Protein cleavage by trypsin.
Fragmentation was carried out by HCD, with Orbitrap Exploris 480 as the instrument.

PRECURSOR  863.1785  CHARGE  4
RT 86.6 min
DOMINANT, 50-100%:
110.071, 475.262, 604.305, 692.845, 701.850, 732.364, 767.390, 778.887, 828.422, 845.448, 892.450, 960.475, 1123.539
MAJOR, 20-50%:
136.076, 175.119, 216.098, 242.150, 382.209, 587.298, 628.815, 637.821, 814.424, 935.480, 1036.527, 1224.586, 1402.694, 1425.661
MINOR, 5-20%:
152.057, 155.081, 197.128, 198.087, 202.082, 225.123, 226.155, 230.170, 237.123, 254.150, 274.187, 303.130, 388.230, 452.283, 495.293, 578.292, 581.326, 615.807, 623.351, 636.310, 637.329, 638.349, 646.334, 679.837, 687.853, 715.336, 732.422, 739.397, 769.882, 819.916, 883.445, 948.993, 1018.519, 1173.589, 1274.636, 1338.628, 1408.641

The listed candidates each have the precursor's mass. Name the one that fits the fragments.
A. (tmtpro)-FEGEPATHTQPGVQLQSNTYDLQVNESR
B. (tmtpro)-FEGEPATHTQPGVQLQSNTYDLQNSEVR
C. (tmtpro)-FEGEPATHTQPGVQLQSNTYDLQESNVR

Candidate C, (tmtpro)-FEGEPATHTQPGVQLQSNTYDLQESNVR. Number of matched b and y ions: 25 for A, 26 for B and 28 for C.

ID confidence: secure
Annotated peaks: {"175.119": "y1", "274.187": "y2", "388.230": "y3", "475.262": "y4", "604.305": "y5", "732.364": "y6", "845.448": "y7", "960.475": "y8", "1123.539": "y9", "1224.586": "y10", "1338.628": "y11", "1425.661": "y12", "452.283": "b1", "581.326": "b2", "638.349": "b3", "767.390": "b4", "935.480": "b6", "1036.527": "b7", "1173.589": "b8", "587.298": "b8++", "1274.636": "b9", "637.821": "b9++", "1402.694": "b10", "701.850": "b10++", "778.887": "b12++", "828.422": "b13++", "892.450": "b14++", "948.993": "b15++", "715.336": "y6-NH3", "1408.641": "y12-NH3", "1018.519": "b7-H2O", "578.292": "b8-H2O++", "628.815": "b9-H2O++", "692.845": "b10-H2O++", "769.882": "b12-H2O++", "819.916": "b13-NH3++", "883.445": "b14-H2O++", "739.397": "a4", "155.081": "internal PG", "198.087": "internal QS-H2O", "202.082": "internal SN", "216.098": "internal QS", "242.150": "internal QL", "254.150": "internal PGV", "303.130": "internal SNT", "382.209": "internal QPGV", "495.293": "internal PGVQL", "623.351": "internal PGVQLQ", "636.310": "internal PATHTQ", "110.071": "imm H", "136.076": "imm Y"}